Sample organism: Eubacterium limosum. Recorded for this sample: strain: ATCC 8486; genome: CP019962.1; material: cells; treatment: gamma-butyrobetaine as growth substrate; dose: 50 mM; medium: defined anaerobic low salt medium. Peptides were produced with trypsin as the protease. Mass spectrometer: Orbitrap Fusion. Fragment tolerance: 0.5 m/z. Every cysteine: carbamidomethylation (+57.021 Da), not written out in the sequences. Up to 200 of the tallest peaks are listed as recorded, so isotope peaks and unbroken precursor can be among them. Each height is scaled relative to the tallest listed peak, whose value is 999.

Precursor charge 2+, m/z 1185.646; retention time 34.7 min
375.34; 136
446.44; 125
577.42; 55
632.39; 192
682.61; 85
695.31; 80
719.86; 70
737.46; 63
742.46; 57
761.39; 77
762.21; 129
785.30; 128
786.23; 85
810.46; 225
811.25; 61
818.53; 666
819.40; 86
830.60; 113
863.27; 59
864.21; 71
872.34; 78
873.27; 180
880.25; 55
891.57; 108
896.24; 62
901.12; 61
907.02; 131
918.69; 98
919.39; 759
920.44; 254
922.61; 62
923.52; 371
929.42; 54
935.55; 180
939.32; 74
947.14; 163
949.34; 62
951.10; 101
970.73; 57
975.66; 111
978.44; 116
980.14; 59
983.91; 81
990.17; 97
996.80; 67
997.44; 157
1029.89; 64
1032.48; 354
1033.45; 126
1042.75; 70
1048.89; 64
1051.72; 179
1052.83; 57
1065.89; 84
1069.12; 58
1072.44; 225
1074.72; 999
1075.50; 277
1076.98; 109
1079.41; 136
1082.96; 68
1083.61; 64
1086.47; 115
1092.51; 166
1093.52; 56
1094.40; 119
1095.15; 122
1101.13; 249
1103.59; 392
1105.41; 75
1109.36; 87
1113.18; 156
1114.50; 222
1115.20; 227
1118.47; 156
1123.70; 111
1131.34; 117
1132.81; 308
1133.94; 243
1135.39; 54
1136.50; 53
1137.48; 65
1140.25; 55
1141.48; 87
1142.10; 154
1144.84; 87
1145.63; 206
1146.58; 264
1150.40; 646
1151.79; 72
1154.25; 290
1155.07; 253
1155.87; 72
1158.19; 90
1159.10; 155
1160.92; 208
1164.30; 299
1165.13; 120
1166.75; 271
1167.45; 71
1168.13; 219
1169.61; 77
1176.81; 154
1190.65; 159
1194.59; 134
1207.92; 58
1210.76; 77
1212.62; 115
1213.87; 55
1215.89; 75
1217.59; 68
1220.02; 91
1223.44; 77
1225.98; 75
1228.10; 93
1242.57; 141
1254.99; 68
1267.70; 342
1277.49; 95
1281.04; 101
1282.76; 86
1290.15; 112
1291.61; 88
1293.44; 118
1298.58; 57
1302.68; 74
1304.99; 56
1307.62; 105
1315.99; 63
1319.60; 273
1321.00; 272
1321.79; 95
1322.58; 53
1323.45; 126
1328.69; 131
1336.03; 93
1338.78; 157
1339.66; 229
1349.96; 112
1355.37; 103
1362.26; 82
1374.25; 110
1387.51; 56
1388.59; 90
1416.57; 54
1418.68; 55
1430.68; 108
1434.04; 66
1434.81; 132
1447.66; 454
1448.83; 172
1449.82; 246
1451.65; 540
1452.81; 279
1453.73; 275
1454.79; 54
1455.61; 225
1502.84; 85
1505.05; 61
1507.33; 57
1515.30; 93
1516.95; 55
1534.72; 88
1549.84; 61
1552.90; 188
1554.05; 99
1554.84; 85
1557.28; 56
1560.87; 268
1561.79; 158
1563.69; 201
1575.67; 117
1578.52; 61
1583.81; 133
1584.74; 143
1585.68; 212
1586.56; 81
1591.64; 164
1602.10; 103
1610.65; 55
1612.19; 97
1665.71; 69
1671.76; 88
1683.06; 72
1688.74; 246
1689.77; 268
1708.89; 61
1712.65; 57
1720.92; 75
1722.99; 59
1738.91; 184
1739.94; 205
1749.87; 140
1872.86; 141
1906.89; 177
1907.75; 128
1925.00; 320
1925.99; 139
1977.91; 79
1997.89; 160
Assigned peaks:
  375.34 y(3)+ +VEK
  632.39 y(6)+ +SVA
  761.39 y(7)+ +E
  818.53 y(8)+ +G
  919.39 y(9)+ +T
  1032.48 y(10)+ +L
  1103.59 y(11)+ +A
  1190.65 y(12)+ +S
  1319.60 y(13)+ +E
  1447.66 y(14)+ +Q
  1560.87 y(15)+ +I
  1688.74 y(16)+ +Q
  1872.86 y(18)+ +AL
  810.46 b(8)+
  923.52 b(9)+ +I
  1051.72 b(10)+ +Q
  1267.70 b(12)+ +ES
  1338.78 b(13)+ +A
  1451.65 b(14)+ +L
  1552.90 b(15)+ +T
  1738.91 b(17)+ +GE
  1925.00 b(19)+ +SV
  1302.68 y(13)-NH3+
  1430.68 y(14)-NH3+
  1671.76 y(16)-NH3+
  1720.92 b(17)-H2O+
  1176.81 precursor-H2O++
  819.40 y(8)+ M+1
  920.44 y(9)+ M+1
  1033.45 y(10)+ M+1
  1052.83 b(10)+ M+1
  1448.83 y(14)+ M+1
  1452.81 b(14)+ M+1
  1554.05 b(15)+ M+1
  1561.79 y(15)+ M+1
  1689.77 y(16)+ M+1
  1739.94 b(17)+ M+1
Top hit: LIEAAALQIQESALTGESVAVEK
Confidence in the match: 0.99
Share of listed intensity explained: 31%
Cleavages seen: 14 of 22
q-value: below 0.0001
Measured neutral mass: 2369.277 Da
Residues whose order the peaks leave open: L1-A5, A6-L7, S18-V19, V21-K23